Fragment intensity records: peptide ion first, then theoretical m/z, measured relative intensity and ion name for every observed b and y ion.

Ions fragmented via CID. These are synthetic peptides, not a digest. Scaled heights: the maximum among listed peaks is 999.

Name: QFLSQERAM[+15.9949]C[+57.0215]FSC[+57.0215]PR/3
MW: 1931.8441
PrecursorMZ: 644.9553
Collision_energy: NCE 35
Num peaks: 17
276.134 43 b2
389.218 87 b3
480.749 43 b8++
487.188 130 y7++
519.234 174 y4
522.707 87 y8++
554.266 87 b9++
600.757 391 y9++
634.282 87 b10++
665.279 695 y10++
666.303 130 y5
729.308 521 y11++
772.824 999 y12++
826.333 174 y6
829.366 825 y13++
902.900 87 y14++
1044.406 43 y8

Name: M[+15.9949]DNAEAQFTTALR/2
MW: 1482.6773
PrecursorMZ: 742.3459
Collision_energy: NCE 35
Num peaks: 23
263.070 90 b2
288.203 90 y2
359.240 210 y3
377.113 120 b3
448.150 260 b4
460.288 310 y4
561.336 509 y5
577.192 250 b5
611.315 20 y11++
648.229 120 b6
708.404 679 y6
776.288 130 b7
836.462 559 y7
907.500 999 y8
923.356 140 b8
1024.404 100 b9
1036.542 569 y9
1107.579 400 y10
1125.452 60 b10
1196.489 60 b11
1221.622 120 y11
1309.573 110 b12
1336.649 20 y12

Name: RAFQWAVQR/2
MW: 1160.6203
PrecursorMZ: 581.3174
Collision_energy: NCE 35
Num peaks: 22
175.119 310 y1
228.146 90 b2
252.140 90 b4++
303.178 90 y2
330.185 20 y5++
345.180 70 b5++
375.214 100 b3
380.698 90 b6++
402.246 90 y3
430.232 20 b7++
467.748 10 y7++
473.283 210 y4
494.262 20 b8++
503.272 360 b4
659.362 350 y5
689.352 350 b5
760.389 779 b6
787.421 200 y6
859.457 999 b7
934.489 490 y7
987.516 939 b8
1005.526 749 y8

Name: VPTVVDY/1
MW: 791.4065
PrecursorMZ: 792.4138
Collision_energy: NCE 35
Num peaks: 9
297.108 30 y2
298.176 210 b3
396.177 20 y3
397.245 589 b4
495.245 20 y4
496.313 569 b5
596.293 20 y5
611.340 999 b6
693.345 180 y6

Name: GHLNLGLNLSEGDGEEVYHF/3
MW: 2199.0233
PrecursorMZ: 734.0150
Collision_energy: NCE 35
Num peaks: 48
211.611 10 b4++
268.153 20 b5++
303.145 160 y2
308.172 30 b3
353.206 40 b7++
410.227 40 b8++
412.185 10 y6++
440.695 30 y7++
466.208 350 y3
466.769 410 b9++
498.209 30 y8++
510.285 280 b10++
526.720 120 y9++
535.299 60 b5
565.277 320 y4
574.807 490 b11++
591.241 130 y10++
592.320 230 b6
603.317 330 b12++
634.757 240 y11++
660.831 420 b13++
689.341 300 b14++
691.299 240 y12++
694.320 639 y5
705.404 999 b7
748.320 30 y13++
753.863 300 b15++
804.862 50 y14++
818.384 400 b16++
819.447 519 b8
823.362 180 y6
833.373 50 y15++
867.918 360 b17++
880.384 500 y7
889.915 30 y16++
932.531 330 b9
946.937 20 y17++
949.450 320 b18++
995.411 390 y8
1003.479 10 y18++
1017.979 260 b19++
1019.563 270 b10
1052.432 699 y9
1148.606 60 b11
1181.475 170 y10
1205.627 30 b12
1268.507 210 y11
1495.634 10 y13

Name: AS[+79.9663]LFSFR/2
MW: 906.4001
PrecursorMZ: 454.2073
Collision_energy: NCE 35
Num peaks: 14
175.119 100 y1
239.043 240 b2
278.648 20 y4++
322.187 270 y2
335.190 280 y5++
352.127 90 b3
409.219 999 y3
418.689 60 y6++
499.195 250 b4
556.288 969 y4
586.227 40 b5
669.372 440 y5
733.296 10 b6
836.370 50 y6

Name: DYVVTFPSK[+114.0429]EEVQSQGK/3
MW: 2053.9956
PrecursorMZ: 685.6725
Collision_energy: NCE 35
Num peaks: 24
279.098 280 b2
332.193 10 y3
378.166 300 b3
419.225 70 y4
477.234 150 b4
547.283 70 y5
573.791 10 y9++
576.290 10 b9++
578.282 90 b5
640.812 20 b10++
646.352 60 y6
665.833 410 y11++
705.333 40 b11++
725.350 60 b6
739.368 260 y12++
754.867 50 b12++
775.394 20 y7
789.892 579 y13++
818.896 70 b13++
822.403 10 b7
839.426 999 y14++
888.960 450 y15++
904.437 20 y8
926.442 30 b15++

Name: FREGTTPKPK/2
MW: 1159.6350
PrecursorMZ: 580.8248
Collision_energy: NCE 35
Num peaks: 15
244.166 260 y2
304.177 20 b2
433.219 20 b3
459.246 30 b8++
469.313 60 y4
490.241 20 b4
507.291 20 y9++
507.772 190 b9++
570.361 60 y5
591.289 20 b5
692.336 210 b6
728.430 20 y7
857.473 40 y8
917.484 999 b8
1014.537 30 b9

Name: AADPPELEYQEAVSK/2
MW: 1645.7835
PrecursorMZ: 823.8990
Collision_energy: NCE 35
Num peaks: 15
533.293 20 y5
581.257 10 b6
646.822 20 y11++
661.352 10 y6
694.341 30 b7
695.348 999 y12++
752.862 180 y13++
953.457 40 y8
986.447 20 b9
1066.542 30 y9
1114.505 10 b10
1292.637 40 y11
1314.585 10 b12
1389.690 20 y12
1413.653 30 b13

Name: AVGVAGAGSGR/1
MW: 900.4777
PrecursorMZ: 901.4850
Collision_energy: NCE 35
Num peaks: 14
327.203 54 b4
376.194 232 y4
398.240 375 b5
447.231 321 y5
455.261 428 b6
504.252 785 y6
526.298 606 b7
575.290 856 y7
583.320 232 b8
670.352 285 b9
674.358 749 y8
727.373 392 b10
731.379 999 y9
830.448 749 y10